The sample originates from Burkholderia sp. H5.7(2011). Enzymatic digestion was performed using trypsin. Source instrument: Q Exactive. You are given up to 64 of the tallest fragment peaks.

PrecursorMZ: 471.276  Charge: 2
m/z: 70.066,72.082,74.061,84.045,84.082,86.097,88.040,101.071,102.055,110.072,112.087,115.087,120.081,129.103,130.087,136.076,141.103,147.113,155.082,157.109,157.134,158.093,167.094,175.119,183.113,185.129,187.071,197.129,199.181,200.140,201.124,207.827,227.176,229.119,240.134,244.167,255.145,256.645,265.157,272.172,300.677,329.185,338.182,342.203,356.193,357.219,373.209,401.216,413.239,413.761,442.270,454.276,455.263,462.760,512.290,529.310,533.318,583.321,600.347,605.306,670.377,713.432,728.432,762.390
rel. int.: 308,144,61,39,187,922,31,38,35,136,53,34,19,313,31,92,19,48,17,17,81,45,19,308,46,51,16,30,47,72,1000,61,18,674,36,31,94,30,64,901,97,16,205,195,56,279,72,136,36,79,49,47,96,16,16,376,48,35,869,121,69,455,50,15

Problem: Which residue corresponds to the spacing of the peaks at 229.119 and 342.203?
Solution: The spacing of 113.084 matches leucine or isoleucine (L/I), whose residue mass is 113.084.

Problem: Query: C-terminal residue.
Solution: R (arginine).

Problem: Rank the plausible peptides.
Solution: DLLAKEPR
Match confidence: 99%
Competing matches: none in contention

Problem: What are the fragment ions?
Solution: a2 (201.12), immonium L/I (86.10), y2 (272.17), y5 (600.35), b2 (229.12), y6 (713.43), y4 (529.31), immonium P (70.07), y1 (175.12), y6++ (357.22), b3 (342.20), immonium K-NH3 (84.08), y3 (401.22), y5++ (300.68), y2-NH3 (255.15), int(LA-CO) (157.13), y7++ (413.76), int(AK) (200.14), b6 (670.38), y4++ (265.16), immonium R-NH3 (112.09), int(LA) (185.13), int(LAKE) (442.27), int(LL-CO) (199.18), y1-NH3 (158.09), immonium E-H2O (84.05), b4 (413.24), immonium E (102.06), y5-NH3 (583.32), a1 (88.04), y4-NH3++ (256.65), int(LL) (227.18), y1-H2O (157.11), precursor-NH3++ (462.76), int(AKE) (329.19)

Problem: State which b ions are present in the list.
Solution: b2, b3, b4 and b6.

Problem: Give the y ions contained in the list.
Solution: y1, y2, y3, y4, y5, y6 and y7.

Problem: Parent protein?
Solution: Aldehyde oxidase (DPR02_09810, A0AAQ0FKN2, Burkholderia cepacia), residues 560 to 567 (shared; other genes: 22).